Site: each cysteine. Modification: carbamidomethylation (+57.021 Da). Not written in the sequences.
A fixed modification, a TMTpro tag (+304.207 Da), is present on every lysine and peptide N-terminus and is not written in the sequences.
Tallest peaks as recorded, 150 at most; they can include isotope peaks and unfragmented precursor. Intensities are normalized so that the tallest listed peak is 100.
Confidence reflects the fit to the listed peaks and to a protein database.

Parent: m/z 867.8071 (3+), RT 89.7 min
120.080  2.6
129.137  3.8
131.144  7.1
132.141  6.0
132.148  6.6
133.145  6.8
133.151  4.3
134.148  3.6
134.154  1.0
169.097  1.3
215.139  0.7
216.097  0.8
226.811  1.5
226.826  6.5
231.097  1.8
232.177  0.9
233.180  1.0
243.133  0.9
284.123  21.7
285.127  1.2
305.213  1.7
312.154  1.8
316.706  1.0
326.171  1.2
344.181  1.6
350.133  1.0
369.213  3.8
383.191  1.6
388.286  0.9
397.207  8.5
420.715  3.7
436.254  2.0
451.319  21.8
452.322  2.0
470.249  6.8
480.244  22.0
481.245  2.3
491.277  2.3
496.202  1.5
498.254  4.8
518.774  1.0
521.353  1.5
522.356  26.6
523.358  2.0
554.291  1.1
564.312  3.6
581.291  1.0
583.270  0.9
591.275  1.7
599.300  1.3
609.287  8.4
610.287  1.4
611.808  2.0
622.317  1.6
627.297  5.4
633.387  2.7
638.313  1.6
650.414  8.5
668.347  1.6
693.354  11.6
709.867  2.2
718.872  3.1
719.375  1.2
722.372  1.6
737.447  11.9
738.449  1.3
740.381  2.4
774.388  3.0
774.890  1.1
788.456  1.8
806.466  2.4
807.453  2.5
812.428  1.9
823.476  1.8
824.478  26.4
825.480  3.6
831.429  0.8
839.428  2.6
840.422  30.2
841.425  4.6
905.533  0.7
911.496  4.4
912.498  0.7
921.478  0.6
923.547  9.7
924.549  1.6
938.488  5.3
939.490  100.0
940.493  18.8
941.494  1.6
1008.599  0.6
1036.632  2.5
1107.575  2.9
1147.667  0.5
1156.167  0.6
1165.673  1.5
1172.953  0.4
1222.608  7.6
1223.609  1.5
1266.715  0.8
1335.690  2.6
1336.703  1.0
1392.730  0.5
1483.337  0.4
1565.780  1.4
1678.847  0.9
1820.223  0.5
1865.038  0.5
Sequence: MGAEFVPADLTELVSSQAK, very strong
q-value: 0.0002; Neutral mass: 2600.399 Da
Peaks accounted for: 939.49 [b6], 840.42 [b5], 522.36 [y2], 824.48 [y5], 451.32 [y1], 284.12 [int(PAD)], 940.49 [b6 13C], 737.45 [y4], 693.35 [b4], 923.55 [y6], 397.21 [int(PADL)], 650.41 [y3], 1222.61 [b9], 131.14 [reporter], 133.15 [reporter], 132.15 [reporter], 132.14 [reporter], 627.30 [int(PADLTE)], 498.25 [int(PADLT)], 841.43 [b5 13C], 911.50 [a6], 133.15 [reporter], 129.14 [reporter], 825.48 [y5 13C], 134.15 [reporter], 564.31 [b3], 1107.58 [b8], 633.39 [y3-17], 1335.69 [b10], 120.08 [F immonium], 807.45 [y5-17], 1036.63 [y7], 806.47 [y5-18], 436.25 [b1], 452.32 [y1 13C], 523.36 [y2 13C], 812.43 [a5], 231.10 [int(TE)], 305.21 [intact tag], 344.18 [int(LTE)], 941.49 [b6 13C2], 383.19 [int(VPAD)], 924.55 [y6 13C], 1165.67 [y8], 1223.61 [b9 13C], 1565.78 [b12], 169.10 [int(PA)], 738.45 [y4 13C], 285.13 [int(PAD) 13C], 326.17 [int(LTE-18)], 1336.70 [b10 13C], 134.15 [reporter], 243.13 [int(EL)], 216.10 [int(SQ)], 1266.72 [y9], 912.50 [a6 13C], 215.14 [int(LT)], 905.53 [y6-18], 921.48 [b6-18], 1147.67 [y8-18]

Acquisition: Enzymatic digestion was performed using trypsin. The instrument in this experiment was Orbitrap Fusion Lumos.